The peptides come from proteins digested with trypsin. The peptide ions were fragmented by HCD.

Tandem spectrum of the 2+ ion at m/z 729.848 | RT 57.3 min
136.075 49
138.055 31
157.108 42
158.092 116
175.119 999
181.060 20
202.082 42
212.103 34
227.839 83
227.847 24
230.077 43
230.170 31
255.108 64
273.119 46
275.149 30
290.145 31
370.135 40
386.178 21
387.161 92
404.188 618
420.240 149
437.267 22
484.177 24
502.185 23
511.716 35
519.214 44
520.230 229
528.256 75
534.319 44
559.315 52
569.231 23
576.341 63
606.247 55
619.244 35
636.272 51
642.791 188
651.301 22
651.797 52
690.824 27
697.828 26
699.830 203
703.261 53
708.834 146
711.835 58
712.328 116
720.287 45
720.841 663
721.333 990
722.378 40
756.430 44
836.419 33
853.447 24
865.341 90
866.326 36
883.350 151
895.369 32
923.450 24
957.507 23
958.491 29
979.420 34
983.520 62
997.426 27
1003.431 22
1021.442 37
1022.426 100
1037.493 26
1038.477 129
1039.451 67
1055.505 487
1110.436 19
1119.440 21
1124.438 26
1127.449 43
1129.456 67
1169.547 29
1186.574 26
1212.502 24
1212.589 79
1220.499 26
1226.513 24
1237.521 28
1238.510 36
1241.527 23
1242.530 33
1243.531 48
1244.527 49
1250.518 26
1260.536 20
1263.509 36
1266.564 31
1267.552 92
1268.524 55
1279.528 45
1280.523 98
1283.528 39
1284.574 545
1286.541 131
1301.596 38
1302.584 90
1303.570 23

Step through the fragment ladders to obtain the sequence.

Converting the precursor at m/z 729.848 (2+) to neutral mass gives 1457.681 Da.

The y-ion series, read from the C-terminus, with a start of 19.018 (water plus a proton):
y1 175.119: +156.101 = R
y2 290.145: +115.026 = D
y3 404.188: +114.043 = N
y4 519.214: +115.026 = D
y5 606.247: +87.033 = S
y6 720.287: +114.040 = N
y7 883.350: +163.063 = Y
y8 1039.451: +156.101 = R
From: last y ion; to: whole peptide (MH+); difference: 419.24 = D with the terminal +304.21

The b series goes from the N-terminus, and its starting value is a proton (1.007):
b1 420.240: +419.233 = D with the terminal +304.21
b2 576.341: +156.101 = R
b4 853.447: +277.106 = tentatively N + Y, order unknown
b6 1055.505: +202.058 = tentatively A + M, or D + S, order unknown
b7 1169.547: +114.042 = N
b8 1284.574: +115.027 = D
End of the b ladder to MH+ - H2O: 156.10 = R

The sequence assigned to this spectrum is (tmtpro)-DRYNSDNDR, and its computed mass is 1457.682 Da.

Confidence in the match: very high, 99%
Peak annotations: 175.12 y1; 290.15 y2; 404.19 y3; 519.21 y4; 606.25 y5; 720.29 y6; 883.35 y7; 1039.45 y8; 520.23 y8^2; 420.24 b1; 576.34 b2; 853.45 b4; 1055.51 b6; 528.26 b6^2; 1169.55 b7; 1284.57 b8; 642.79 b8^2; 157.11 y1-18; 158.09 y1-17; 273.12 y2-17; 386.18 y3-18; 387.16 y3-17; 502.19 y4-17; 703.26 y6-17; 865.34 y7-18; 866.33 y7-17; 1021.44 y8-18; 1022.43 y8-17; 511.72 y8-17^2; 559.32 b2-17; 722.38 b3-17; 836.42 b4-17; 923.45 b5-17; 1037.49 b6-18; 1038.48 b6-17; 1266.56 b8-18; 1267.55 b8-17; 720.84 precursor-18^2; 721.33 precursor-17^2; 202.08 int. NS; 230.08 int. DN; 136.08 Imm-Y